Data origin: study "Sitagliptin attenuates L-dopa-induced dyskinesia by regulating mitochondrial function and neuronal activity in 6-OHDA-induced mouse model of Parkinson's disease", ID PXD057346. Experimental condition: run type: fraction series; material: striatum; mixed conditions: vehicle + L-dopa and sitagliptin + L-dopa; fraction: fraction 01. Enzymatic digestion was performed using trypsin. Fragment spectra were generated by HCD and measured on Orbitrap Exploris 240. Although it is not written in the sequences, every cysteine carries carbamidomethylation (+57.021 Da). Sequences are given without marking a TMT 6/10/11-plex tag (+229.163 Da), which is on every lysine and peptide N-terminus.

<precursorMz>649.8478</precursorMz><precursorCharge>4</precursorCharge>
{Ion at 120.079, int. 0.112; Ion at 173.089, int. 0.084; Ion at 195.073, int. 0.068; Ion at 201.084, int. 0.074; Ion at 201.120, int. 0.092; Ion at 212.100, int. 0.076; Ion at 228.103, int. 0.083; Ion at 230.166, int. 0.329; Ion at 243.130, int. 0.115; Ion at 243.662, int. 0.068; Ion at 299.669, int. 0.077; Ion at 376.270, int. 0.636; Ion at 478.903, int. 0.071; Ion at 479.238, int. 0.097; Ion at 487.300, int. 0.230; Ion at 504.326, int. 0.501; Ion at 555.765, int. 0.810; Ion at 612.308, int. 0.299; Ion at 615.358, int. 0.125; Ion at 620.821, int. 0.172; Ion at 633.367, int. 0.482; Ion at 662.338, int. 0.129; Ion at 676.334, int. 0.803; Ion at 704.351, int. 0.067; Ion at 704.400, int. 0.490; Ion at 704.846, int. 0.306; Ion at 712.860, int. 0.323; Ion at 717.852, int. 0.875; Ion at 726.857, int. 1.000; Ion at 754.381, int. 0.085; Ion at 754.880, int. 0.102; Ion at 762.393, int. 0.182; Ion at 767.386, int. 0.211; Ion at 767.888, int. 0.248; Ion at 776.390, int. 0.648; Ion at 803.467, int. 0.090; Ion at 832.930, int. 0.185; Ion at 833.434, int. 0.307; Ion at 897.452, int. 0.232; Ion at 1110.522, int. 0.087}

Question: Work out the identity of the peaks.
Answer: y1 at 376.270, y2 at 504.326, y3 at 633.367, y4 at 704.400, y5 at 803.467, b7 at 1110.522, b7²⁺ at 555.765, b8²⁺ at 612.308, b9²⁺ at 676.334, b10²⁺ at 726.857, b11²⁺ at 776.390, b12²⁺ at 832.930, b13²⁺ at 897.452, y2-NH3 at 487.300, y3-H2O at 615.358, b10-H2O²⁺ at 717.852, b11-H2O²⁺ at 767.386, int. AE-CO at 173.089, int. AE at 201.084, int. TV at 201.120, int. LE at 243.130, immonium F at 120.079, intact tag at 230.166, b11-H2O²⁺ isotope at 767.888, b12²⁺ isotope at 833.434

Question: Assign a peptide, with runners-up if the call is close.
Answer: {"YFRPSDDLQTVLEVAEQK": 0.99}

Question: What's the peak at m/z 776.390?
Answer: The ion observed at m/z 776.390 is b11²⁺. It represents the first 11 residues (YFRPSDDLQTV), charge 2+.

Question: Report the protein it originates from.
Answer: UBX domain-containing protein 10 (Ubxn10, Q8BG34), residues 211 to 228.

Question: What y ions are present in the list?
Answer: y1, y2, y3, y4 and y5.

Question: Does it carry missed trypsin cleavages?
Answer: It has none.